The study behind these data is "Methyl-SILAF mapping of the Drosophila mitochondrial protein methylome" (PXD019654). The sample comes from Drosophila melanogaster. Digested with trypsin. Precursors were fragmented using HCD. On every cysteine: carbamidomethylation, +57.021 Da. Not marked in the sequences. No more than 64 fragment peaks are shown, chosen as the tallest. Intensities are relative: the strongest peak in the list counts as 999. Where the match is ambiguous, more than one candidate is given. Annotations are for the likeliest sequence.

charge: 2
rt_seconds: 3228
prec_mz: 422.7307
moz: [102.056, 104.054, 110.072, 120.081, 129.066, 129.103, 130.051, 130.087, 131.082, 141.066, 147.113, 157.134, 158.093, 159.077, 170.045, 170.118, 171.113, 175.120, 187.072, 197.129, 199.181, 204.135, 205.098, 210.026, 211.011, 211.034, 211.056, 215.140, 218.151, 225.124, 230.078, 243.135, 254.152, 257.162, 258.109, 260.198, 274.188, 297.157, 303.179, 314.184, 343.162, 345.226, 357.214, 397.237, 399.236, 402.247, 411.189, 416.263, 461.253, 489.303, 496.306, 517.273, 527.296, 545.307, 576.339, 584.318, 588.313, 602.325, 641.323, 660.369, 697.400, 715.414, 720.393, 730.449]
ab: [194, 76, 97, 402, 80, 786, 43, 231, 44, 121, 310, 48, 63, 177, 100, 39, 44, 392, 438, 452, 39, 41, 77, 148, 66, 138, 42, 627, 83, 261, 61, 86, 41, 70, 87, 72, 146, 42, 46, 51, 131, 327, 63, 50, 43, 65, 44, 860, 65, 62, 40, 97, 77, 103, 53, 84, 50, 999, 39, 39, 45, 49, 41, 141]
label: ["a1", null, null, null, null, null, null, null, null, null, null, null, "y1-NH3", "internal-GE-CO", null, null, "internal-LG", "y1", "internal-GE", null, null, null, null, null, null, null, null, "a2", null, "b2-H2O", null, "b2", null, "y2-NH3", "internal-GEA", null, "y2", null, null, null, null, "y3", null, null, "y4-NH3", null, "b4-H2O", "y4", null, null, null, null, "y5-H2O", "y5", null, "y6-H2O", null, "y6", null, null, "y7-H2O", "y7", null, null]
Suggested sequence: ELGEAAVR
Confidence: 99%
Molecular formula: C35H61N11O13
Calculated mass: 843.4450 Da
Cleavages seen: 7 of 7
From protein: GM14617p (Mccc1, Q9V9T5)
Protein's organism: Drosophila melanogaster